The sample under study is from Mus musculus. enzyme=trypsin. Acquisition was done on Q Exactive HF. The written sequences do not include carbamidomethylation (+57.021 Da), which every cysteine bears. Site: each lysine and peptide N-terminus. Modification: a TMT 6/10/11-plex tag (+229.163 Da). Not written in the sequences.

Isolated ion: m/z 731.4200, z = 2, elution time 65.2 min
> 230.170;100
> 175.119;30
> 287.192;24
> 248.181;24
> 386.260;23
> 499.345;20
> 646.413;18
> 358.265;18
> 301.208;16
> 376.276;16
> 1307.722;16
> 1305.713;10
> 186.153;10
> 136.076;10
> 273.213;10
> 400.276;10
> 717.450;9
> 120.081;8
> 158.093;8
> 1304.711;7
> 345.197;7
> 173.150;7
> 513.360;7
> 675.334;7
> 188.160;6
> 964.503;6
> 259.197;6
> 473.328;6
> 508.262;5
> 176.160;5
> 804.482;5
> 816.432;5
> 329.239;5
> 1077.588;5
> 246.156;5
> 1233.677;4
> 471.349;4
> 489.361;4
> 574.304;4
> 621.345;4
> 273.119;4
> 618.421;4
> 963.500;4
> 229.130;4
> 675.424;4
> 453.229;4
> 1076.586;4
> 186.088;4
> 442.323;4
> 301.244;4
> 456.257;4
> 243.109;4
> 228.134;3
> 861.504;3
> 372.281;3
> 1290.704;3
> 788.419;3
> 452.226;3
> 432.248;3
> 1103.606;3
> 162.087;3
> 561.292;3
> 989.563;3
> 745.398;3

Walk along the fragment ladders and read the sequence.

The precursor has m/z 731.4200 and charge 2+, which gives a neutral mass of 1460.825 Da.

With water plus a proton (19.018) as the starting point, the y ladder from the C-terminus reads:
y1 175.119: +156.101 = R
y2 246.156: +71.037 = A
y? 745.398: +499.242 = a gap of unknown composition
y? 816.432: +71.034 = A
y? 963.500: +147.068 = F
y? 1076.586: +113.086 = L/I
Going from the last y ion to the whole peptide (MH+): 385.25 = possibly R, or G + V, after taking off the terminal +229.16 (order not shown)

From the N-terminus, the b series, with one proton (1.007) as its origin:
b1 287.192: +286.185 = G with the terminal +229.16
b2 386.260: +99.068 = V
b3 499.345: +113.085 = L/I
b4 646.413: +147.068 = F
b5 717.450: +71.037 = A
b6 804.482: +87.032 = S
b7 861.504: +57.022 = G
b8 989.563: +128.059 = Q
b9 1103.606: +114.043 = N
Whole peptide (MH+, less water) minus the last b ion: 340.22 = a gap of unknown composition

Joining the ladders at b 1103.606 and y 246.156: 113.08 = L/I

The peptide in the match is GVLFASGQNLAR, at 1460.830 Da by calculation. The ladders do not distinguish L from I.

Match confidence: near certain
Peak identities: y1 at 175.12; y2 at 246.16; y7 at 745.40; y8 at 816.43; y9 at 963.50; y10 at 1076.59; b1 at 287.19; b2 at 386.26; b3 at 499.35; b4 at 646.41; b5 at 717.45; b6 at 804.48; b7 at 861.50; b8 at 989.56; b9 at 1103.61; y1-NH3 at 158.09; y2-NH3 at 229.13; y4-NH3 at 456.26; a1 at 259.20; a2 at 358.27; a3 at 471.35; a4 at 618.42; int SGQ at 273.12; Imm-F at 120.08; cleaved tag at 230.17; y10 13C at 1077.59